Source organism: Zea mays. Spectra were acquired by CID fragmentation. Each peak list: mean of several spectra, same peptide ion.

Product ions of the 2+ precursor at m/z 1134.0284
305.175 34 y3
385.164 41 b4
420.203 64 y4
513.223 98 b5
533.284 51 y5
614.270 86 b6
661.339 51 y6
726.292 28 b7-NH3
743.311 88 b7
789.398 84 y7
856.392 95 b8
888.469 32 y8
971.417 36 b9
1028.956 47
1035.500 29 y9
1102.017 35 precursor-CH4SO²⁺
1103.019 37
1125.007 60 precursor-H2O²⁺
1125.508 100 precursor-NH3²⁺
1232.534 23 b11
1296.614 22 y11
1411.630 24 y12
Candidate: DPTAQTEIDNFM(+15.99)VQQLDGTK (prob. 99%)
Bonds covered: 13 of 19